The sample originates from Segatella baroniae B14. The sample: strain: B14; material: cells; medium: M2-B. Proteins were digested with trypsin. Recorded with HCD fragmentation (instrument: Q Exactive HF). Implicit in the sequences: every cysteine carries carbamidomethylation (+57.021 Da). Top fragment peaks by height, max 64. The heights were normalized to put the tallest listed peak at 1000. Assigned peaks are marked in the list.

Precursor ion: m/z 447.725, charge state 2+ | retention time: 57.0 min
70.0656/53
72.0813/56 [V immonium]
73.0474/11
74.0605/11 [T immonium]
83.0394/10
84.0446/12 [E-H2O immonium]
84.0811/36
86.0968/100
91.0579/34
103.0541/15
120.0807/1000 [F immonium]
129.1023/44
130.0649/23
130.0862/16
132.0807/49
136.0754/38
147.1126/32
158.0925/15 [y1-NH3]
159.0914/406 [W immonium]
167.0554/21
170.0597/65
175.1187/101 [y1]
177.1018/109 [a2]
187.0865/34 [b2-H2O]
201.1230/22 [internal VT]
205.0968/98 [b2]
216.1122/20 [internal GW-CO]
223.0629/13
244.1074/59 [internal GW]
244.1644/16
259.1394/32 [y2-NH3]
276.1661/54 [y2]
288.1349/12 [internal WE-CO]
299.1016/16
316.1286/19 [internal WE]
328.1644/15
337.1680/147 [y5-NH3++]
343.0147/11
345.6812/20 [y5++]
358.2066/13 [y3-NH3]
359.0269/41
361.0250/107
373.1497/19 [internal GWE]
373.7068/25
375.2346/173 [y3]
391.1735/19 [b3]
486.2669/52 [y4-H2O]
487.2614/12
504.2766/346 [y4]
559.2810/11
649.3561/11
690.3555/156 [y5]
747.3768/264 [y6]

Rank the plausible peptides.
- FGWEVTR (99%)

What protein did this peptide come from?
NADH-quinone oxidoreductase subunit B (nuoB, D8DWP0), residues 81 to 87.

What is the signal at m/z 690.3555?
Ion y5 is the peak at m/z 690.3555: the last 5 residues (WEVTR), charge 1+.

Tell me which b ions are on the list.
b2 and b3.